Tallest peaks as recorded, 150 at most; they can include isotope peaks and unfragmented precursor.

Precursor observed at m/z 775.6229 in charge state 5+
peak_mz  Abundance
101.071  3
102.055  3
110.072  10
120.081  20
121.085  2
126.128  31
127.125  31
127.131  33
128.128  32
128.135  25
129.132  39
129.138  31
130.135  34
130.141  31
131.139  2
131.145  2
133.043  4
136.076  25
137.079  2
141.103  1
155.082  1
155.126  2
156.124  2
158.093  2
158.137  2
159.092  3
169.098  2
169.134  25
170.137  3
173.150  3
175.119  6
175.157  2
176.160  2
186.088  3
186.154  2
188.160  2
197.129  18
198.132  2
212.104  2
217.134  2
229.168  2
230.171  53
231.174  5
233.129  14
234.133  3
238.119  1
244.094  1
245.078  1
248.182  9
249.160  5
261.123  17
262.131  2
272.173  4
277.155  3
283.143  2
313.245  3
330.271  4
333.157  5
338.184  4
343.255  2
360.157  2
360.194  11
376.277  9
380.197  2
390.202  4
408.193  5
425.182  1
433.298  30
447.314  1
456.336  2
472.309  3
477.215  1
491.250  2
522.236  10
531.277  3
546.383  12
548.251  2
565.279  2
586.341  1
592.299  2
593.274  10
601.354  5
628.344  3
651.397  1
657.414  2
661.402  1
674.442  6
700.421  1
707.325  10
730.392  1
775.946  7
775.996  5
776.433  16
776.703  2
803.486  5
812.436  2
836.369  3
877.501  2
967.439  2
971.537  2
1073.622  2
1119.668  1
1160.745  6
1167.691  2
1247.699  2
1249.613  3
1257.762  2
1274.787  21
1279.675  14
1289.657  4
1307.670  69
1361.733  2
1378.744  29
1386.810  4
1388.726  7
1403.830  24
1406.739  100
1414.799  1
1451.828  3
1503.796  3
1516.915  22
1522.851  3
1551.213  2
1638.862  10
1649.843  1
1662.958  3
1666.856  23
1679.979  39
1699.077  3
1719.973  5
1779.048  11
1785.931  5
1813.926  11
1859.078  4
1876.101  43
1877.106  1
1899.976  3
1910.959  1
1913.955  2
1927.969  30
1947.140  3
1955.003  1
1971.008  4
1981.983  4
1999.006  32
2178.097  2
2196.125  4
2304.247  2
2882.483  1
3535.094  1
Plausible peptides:
1. [+229.1629]-C[+57.0215]TTDENK[+229.1629]VPYFNAPVYLENK[+229.1629]EQIGK[+229.1629], 0.99
PTMs: a TMT 6/10/11-plex tag on the N-terminus, carbamidomethylation on C1, a TMT 6/10/11-plex tag on K7, a TMT 6/10/11-plex tag on K20 and a TMT 6/10/11-plex tag on K25
Formula: C163[13C]16H281N37[15N]4O51S
Theoretical neutral mass: 3873.0794 Da
Source protein: H/ACA ribonucleoprotein complex subunit 1 (GAR1, Q9NY12)
Position in protein: 88-112
Taxon: Homo sapiens
Precursor neutral mass: 3873.078 Da
Interpreted peaks:
  101.071 imm. Q
  102.055 imm. E
  120.081 imm. F
  121.085 imm. F isotope
  126.128 reporter
  127.125 reporter
  127.131 reporter
  128.128 reporter
  128.135 reporter
  129.132 reporter
  129.138 reporter
  130.135 reporter
  130.141 reporter
  131.139 reporter
  131.145 reporter
  133.043 imm. C(cam)
  136.076 imm. Y
  137.079 imm. Y isotope
  141.103 internal-AP-CO
  158.093 internal-NA-CO
  169.098 internal-AP
  169.134 internal-VP-CO
  170.137 internal-VP-CO isotope
  186.088 internal-NA
  197.129 internal-VP
  198.132 internal-VP isotope
  230.171 whole tag
  231.174 whole tag isotope
  233.129 internal-PY-CO
  234.133 internal-PY-CO isotope
  244.094 internal-EN
  245.078 internal-DE
  249.160 internal-YL-CO
  261.123 internal-PY
  277.155 internal-YL
  283.143 internal-NAP
  333.157 internal-FNA
  360.194 internal-VPY
  376.277 y1
  390.202 b1
  408.193 internal-PYF
  425.182 internal-YFN
  433.298 y2
  472.309 internal-NK[+229.1629]
  491.250 b2
  522.236 internal-PYFN
  546.383 y3
  592.299 b3
  593.274 internal-PYFNA
  601.354 internal-ENK[+229.1629]
  657.414 y4-NH3
  674.442 y4
  700.421 internal-ENK[+229.1629]V
  707.325 b4
  730.392 internal-ENK[+229.1629]E
  803.486 y5
  836.369 b5
  1160.745 y6
  1257.762 y7-NH3
  1274.787 y7
  1279.675 a7
  1289.657 b7-H2O
  1307.670 b7
  1378.744 a8
  1386.810 y8-NH3
  1388.726 b8-H2O
  1403.830 y8
  1406.739 b8
  1503.796 b9
  1516.915 y9
  1638.862 a10
  1649.843 b10-NH3
  1662.958 y10-NH3
  1666.856 b10
  1679.979 y10
  1779.048 y11
  1785.931 a11
  1813.926 b11
  1859.078 y12-NH3
  1876.101 y12
  1877.106 y12 isotope
  1899.976 a12
  1927.969 b12
  1947.140 y13
  1971.008 a13
  1981.983 b13-NH3
  1999.006 b13
  2178.097 b15-NH3

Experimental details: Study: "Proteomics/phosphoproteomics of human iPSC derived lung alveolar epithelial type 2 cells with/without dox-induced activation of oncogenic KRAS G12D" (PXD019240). Source organism: Homo sapiens. Digestion: trypsin. The instrument was Q Exactive HF-X. Charge deconvolution was applied to those fragments whose charge was readable.